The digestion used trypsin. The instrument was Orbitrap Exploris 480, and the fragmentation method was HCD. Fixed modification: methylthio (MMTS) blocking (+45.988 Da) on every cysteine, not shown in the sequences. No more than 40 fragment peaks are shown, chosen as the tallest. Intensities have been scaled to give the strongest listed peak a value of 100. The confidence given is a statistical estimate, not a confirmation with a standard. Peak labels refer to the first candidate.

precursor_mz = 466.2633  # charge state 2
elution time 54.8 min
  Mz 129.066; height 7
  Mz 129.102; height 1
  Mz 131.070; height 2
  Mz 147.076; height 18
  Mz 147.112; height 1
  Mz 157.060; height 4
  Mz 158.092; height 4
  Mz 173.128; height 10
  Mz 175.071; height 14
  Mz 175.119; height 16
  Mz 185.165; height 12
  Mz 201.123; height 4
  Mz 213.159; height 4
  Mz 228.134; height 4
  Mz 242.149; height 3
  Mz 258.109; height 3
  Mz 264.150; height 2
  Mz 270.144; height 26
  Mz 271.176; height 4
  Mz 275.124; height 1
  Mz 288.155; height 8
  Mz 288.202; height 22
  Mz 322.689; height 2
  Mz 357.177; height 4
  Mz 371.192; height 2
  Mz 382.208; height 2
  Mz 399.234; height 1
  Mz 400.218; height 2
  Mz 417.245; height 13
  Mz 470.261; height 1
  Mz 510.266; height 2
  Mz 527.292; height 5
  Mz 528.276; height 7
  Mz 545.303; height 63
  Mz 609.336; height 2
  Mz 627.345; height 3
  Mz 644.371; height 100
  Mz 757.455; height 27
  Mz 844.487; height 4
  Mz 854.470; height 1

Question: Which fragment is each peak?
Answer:
175.119,y1 +R
288.202,y2 +L
417.245,y3 +E
545.303,y4 +Q
644.371,y5 +V
322.689,y5^2
757.455,y6 +I
844.487,y7 +S
175.071,b2 +SS
288.155,b3 +I
158.092,y1-NH3
271.176,y2-NH3
399.234,y3-H2O
400.218,y3-NH3
527.292,y4-H2O
528.276,y4-NH3
264.150,y4-H2O^2
627.345,y5-NH3
157.060,b2-H2O
270.144,b3-H2O
147.076,a2
173.128,internal SI-CO
185.165,internal IV-CO
201.123,internal SI
213.159,internal IV
228.134,internal VQ
258.109,internal QE
357.177,internal VQE
371.192,internal QEL
470.261,internal IVQE

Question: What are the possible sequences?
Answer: SSIVQELR [0.99]

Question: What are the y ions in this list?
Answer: y1, y2, y3, y4, y5, y6 and y7.

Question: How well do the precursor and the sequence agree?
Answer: Theory gives m/z 466.2640; the error is then -1.5 ppm.

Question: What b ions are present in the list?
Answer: b2 and b3.

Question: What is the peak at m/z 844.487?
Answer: The ion observed at m/z 844.487 is y7. It represents the last 7 residues (SIVQELR), charge 1+.